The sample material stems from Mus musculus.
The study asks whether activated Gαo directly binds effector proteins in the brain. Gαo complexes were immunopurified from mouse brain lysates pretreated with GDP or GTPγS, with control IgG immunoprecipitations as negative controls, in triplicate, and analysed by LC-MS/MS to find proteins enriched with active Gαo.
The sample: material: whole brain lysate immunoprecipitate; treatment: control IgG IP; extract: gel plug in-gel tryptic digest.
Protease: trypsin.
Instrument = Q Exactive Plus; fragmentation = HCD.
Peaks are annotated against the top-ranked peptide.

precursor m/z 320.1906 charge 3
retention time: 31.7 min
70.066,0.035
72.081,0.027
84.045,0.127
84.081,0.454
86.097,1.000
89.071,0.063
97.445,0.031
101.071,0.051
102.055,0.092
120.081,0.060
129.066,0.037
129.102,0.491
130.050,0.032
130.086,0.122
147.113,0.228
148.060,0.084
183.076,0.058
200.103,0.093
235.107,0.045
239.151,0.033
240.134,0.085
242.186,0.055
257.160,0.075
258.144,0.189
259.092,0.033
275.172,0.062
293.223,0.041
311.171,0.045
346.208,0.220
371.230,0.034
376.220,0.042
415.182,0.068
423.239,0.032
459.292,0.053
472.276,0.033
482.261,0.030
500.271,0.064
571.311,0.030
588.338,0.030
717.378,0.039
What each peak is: 147.113 y1 +K, 275.172 y2 +Q, 346.208 y3 +A, 459.292 y4 +L, 588.338 y5 +E, 717.378 y6 +E, 423.239 y7^2 +K, 242.186 b2 +LK, 371.230 b3 +E, 500.271 b4 +E, 129.102 y1-18, 130.086 y1-17, 257.160 y2-18, 258.144 y2-17, 571.311 y5-17, 482.261 b4-18, 472.276 a4, 200.103 int. AQ, 259.092 int. EE, 84.045 imm(E-18), 84.081 imm(K-17), 86.097 imm(L/I), 101.071 imm(Q), 102.055 imm(E)
Plausible peptides:
1. LKEELAQK - 0.99
Modified residues: none; Formula: C42H75N11O14; Calculated monoisotopic mass: 957.5495 Da; Error: +0.5 ppm; Matched intensity: 82%; Bond coverage: 7 of 7; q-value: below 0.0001; Protein: Coronin-2B (Coro2b, Q8BH44); Measured neutral mass: 957.550 Da; Order not shown by the fragments: none